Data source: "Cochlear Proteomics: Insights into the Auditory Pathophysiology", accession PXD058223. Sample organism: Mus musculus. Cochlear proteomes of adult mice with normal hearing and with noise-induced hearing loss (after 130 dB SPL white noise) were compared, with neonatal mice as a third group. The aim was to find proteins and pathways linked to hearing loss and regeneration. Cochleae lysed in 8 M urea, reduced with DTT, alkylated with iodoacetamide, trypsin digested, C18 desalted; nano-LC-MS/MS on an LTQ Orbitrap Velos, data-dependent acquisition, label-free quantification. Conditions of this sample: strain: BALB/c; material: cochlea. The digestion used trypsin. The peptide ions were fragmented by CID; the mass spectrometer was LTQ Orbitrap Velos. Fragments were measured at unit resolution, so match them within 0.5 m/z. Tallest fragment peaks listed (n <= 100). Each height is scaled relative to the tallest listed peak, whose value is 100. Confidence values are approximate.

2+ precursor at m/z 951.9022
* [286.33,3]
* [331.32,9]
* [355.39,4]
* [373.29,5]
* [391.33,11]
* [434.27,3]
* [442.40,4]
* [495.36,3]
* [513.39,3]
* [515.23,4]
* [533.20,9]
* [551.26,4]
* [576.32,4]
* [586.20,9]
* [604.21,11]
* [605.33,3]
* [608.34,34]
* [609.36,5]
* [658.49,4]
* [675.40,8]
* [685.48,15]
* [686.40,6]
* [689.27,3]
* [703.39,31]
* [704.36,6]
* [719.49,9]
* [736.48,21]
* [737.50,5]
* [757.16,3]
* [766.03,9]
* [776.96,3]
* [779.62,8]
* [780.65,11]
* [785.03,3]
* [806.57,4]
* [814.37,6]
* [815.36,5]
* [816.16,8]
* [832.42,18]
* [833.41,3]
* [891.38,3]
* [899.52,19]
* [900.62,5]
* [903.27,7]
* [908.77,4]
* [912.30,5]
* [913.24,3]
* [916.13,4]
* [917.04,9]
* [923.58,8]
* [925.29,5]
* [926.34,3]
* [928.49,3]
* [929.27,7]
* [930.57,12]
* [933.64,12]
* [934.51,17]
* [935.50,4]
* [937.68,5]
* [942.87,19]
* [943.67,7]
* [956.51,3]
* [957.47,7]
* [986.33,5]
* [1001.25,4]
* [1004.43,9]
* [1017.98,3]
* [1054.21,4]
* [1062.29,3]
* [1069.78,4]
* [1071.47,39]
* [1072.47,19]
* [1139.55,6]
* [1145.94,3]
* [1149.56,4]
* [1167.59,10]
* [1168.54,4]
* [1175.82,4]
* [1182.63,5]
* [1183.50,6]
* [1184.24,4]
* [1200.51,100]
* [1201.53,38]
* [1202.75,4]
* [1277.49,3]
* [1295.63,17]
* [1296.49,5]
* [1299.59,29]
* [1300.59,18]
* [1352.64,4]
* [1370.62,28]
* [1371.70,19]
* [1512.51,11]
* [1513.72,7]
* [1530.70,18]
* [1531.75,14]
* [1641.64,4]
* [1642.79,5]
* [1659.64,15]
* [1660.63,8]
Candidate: SGEVC[+57.0215]AVEDGYQGC[+57.0215]FPK (near certain, 99%)
Elemental formula: C80H119N21O29S2
Calculated monoisotopic mass: 1901.7924 Da
Backbone bonds with an ion: 12 of 16
Source protein: Alpha-tectorin (Tecta, O08523)
Protein positions: 692-708
Species: Mus musculus
Observed mass: 1901.790 Da
Order taken from the database: S1-V4, P16-K17
Fragment ions: y3 391.33, b5-18 515.23, b5 533.20, y4 551.26, a6 576.32, b6-18 586.20, b6 604.21, b6 13C 605.33, y5 608.34, y5 13C 609.36, a7 675.40, b7-18 685.48, b7-18 13C 686.40, b7 703.39, b7 13C 704.36, y6 736.48, y6 13C 737.50, y13^2 766.03, b8-18 814.37, b8 832.42, b8 13C 833.41, y7 899.52, y7 13C 900.62, parent-18^2 942.87, y8 956.51, b10 1004.43, y9 1071.47, y9 13C 1072.47, a11 1139.55, b11-18 1149.56, b11 1167.59, b11 13C 1168.54, y10-18 1182.63, y10-17 1183.50, y10 1200.51, y10 13C 1201.53, b12-18 1277.49, b12 1295.63, b12 13C 1296.49, y11 1299.59, y11 13C 1300.59, y12 1370.62, y12 13C 1371.70, b14 1512.51, y13 1530.70, y13 13C 1531.75, b15-18 1641.64, b15 1659.64, b15 13C 1660.63